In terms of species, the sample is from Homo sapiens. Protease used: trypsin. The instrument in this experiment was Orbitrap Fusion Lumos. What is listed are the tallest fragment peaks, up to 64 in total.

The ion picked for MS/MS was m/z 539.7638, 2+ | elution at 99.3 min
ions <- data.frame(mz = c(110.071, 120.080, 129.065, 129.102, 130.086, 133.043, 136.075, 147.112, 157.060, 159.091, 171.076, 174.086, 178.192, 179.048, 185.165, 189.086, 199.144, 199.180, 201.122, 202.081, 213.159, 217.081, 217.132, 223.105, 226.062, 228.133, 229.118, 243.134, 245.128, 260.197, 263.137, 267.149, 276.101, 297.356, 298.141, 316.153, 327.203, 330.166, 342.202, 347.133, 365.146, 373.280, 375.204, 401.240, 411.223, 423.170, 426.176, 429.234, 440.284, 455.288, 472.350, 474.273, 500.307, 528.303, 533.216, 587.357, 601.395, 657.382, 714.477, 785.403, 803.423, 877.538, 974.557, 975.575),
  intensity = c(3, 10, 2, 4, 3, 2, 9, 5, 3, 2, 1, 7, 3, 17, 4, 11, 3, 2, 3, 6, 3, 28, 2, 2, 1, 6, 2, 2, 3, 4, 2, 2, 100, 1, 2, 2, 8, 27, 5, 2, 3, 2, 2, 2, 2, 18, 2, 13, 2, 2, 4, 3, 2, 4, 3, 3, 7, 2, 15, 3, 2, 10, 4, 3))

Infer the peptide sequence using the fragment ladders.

Precursor: m/z 539.7638; charge: 2+; neutral mass: 1077.513 Da.

In the y series, reading runs from the C-terminus and begins at water plus a proton (19.018):
y1 179.048: +160.030 = C(+57.02)
y2 276.101: +97.053 = P
y3 423.170: +147.069 = F
Delta (MH+ - last y): 655.35 = a gap that this step does not resolve

b series, read from the N-terminus, beginning at a proton (1.007):
b2 217.081: +216.074 = a gap that fits D + T, or E + S (order open)
b3 330.166: +113.085 = L/I
b4 429.234: +99.068 = V
b5 528.303: +99.069 = V
b7 803.423: +275.120 = a gap that fits F + Q, or K + M(+15.99) (order open)
The gap from the last b ion to the whole peptide (MH+, less water) is 257.09, which corresponds to a gap that fits C(+57.02) + P, or E + Q (order open)

From b 528.303, y 423.170 and the neutral mass: 128.05 = Q

These singly charged ions give only part of the sequence: <gap 216.074>LVVQFPC(cam). Each L may be isoleucine.

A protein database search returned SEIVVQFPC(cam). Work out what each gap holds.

SE accounts for the 216.074 gap (calc. 216.075).
Total: 1077.516 Da calculated, 1077.513 Da from the precursor.

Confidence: confident, 99%
Ions assigned:
120.080 → imm F
133.043 → imm C(cam)
179.048 → y1
185.165 → int(IV-28)
189.086 → a2
199.144 → int(VV)
213.159 → int(IV)
217.081 → b2
217.132 → int(FP-28)
228.133 → int(VQ)
243.134 → int(EI)
245.128 → int(FP)
276.101 → y2
327.203 → int(VVQ)
330.166 → b3
342.202 → int(EIV)
375.204 → int(VQF)
401.240 → a4
411.223 → b4-18
423.170 → y3
429.234 → b4
440.284 → int(IVVQ)
474.273 → int(VVQF)
500.307 → a5
528.303 → b5
533.216 → y4-18
803.423 → b7